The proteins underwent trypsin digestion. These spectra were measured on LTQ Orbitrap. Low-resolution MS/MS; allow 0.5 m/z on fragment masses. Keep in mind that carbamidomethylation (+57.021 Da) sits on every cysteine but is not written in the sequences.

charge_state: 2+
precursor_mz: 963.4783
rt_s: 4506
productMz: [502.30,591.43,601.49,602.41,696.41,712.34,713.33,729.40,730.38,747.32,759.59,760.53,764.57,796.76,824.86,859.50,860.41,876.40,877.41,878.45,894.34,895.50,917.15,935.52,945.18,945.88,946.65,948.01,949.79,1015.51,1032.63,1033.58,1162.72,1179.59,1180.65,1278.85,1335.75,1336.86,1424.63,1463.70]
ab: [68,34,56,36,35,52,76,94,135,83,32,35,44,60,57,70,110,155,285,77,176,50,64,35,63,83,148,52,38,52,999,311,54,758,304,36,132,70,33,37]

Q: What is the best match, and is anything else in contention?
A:
1. YNGQQGVFPGNYVQLNK	99%

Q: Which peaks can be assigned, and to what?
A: 502.30 = y4+, 601.49 = y5+, 729.40 = b7-H2O+, 730.38 = b7-NH3+, 747.32 = b7+, 764.57 = y6+, 824.86 = y15++, 860.41 = y7-H2O+, 876.40 = b8-H2O+, 877.41 = b8-NH3+, 878.45 = y7+, 894.34 = b8+, 895.50 = b8+ isotope, 935.52 = y8+, 1015.51 = y9-NH3+, 1032.63 = y9+, 1033.58 = y9+ isotope, 1179.59 = y10+, 1180.65 = y10+ isotope, 1335.75 = y12+, 1336.86 = y12+ isotope, 1424.63 = b13+, 1463.70 = y13+